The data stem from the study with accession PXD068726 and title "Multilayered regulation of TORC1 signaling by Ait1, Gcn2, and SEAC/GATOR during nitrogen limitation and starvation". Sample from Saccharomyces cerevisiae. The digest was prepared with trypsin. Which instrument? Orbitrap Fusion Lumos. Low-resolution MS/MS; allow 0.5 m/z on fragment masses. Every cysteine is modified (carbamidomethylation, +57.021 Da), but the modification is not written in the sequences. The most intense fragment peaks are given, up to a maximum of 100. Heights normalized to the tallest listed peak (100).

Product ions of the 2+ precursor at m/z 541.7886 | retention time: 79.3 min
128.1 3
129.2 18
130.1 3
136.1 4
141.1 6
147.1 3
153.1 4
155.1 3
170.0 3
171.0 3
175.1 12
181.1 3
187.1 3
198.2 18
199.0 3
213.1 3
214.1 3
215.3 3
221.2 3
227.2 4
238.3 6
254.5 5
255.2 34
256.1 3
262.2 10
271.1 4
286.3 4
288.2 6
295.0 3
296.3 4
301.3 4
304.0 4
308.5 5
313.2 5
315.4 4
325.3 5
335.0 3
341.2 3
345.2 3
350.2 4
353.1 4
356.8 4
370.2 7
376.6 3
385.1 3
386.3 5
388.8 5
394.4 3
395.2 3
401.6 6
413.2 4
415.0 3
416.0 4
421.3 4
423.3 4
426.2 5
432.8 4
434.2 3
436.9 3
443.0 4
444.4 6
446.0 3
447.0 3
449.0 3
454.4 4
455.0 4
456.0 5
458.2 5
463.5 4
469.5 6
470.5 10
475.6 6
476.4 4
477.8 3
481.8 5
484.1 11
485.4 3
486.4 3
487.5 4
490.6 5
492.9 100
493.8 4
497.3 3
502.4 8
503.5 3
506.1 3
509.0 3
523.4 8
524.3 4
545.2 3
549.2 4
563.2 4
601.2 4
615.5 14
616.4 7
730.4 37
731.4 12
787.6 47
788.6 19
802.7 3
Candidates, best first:
  S(ph)KGDLTILR - confident
Modifications: phosphorylation on S1
Calculated mass: 1081.5533 Da
Precursor error: +8.6 ppm
Matched intensity: 47%
Backbone bonds with an ion: 6 of 8
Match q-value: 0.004
Organism: Saccharomyces cerevisiae
Observed mass: 1081.563 Da
Order not shown by the fragments: S1-K2, T6-I7
Peak annotations: y1 175.1, b2-H3PO4 198.2, b3-H3PO4 255.2, y2 288.2, b3 353.1, b4-H3PO4 370.2, p-H3PO4 2+ 492.9, y4 502.4, y4 13C 503.5, y5 615.5, y5 13C 616.4, y6 730.4, y6 13C 731.4, y7 787.6, y7 13C 788.6